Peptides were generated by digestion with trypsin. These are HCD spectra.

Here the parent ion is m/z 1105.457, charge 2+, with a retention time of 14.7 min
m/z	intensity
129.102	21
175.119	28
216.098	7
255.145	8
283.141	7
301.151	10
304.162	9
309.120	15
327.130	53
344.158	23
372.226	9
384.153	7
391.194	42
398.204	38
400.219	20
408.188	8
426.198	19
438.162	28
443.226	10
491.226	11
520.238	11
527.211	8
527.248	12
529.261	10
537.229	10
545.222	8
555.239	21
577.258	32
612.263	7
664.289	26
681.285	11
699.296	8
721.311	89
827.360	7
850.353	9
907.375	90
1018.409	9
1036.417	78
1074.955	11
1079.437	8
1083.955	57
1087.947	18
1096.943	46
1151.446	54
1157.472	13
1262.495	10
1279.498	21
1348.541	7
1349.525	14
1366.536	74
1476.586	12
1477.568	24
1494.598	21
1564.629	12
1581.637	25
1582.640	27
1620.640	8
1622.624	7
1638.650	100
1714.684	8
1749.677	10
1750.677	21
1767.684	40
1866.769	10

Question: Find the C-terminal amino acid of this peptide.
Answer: Arginine, i.e. R.

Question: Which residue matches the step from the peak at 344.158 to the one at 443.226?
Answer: Observed difference: 99.068. Matching residue: valine (V). Residue mass: 99.068.

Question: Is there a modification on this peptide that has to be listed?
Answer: Yes; carbamylation on the N-terminus.

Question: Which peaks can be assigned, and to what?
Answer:
| m/z | ion |
|---|---|
| 175.119 | y1 +R |
| 304.162 | y2 +E |
| 391.194 | y3 +S |
| 520.238 | y4 +E |
| 577.258 | y5 +G |
| 664.289 | y6 +S |
| 721.311 | y7 +G |
| 850.353 | y8 +E |
| 907.375 | y9 +G |
| 1036.417 | y10 +E |
| 1151.446 | y11 +D |
| 1279.498 | y12 +Q |
| 1366.536 | y13 +S |
| 1494.598 | y14 +Q |
| 1581.637 | y15 +S |
| 1638.650 | y16 +G |
| 1767.684 | y17 +E |
| 1866.769 | y18 +V |
| 344.158 | b3 +(carb)-KGD |
| 443.226 | b4 +V |
| 1018.409 | b20++ |
| 1476.586 | y14-H2O |
| 1477.568 | y14-NH3 |
| 1620.640 | y16-H2O |
| 1749.677 | y17-H2O |
| 1750.677 | y17-NH3 |
| 327.130 | b3-NH3 |
| 426.198 | b4-NH3 |
| 555.239 | b5-NH3 |
| 612.263 | b6-NH3 |
| 699.296 | b7-NH3 |
| 827.360 | b8-NH3 |
| 1157.472 | b11-NH3 |
| 1096.943 | prec-NH3++ |
| 216.098 | internal SQ |
| 1582.640 | y15 isotope |

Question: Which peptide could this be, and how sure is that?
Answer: (carb)-KGDVEGSQSQDEGEGSGESER (0.99)

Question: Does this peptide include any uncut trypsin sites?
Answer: 1 left uncut: after K1.

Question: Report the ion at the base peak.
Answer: The peak at m/z 1638.650 is y16: the last 16 residues (GSQSQDEGEGSGESER), charge 1+.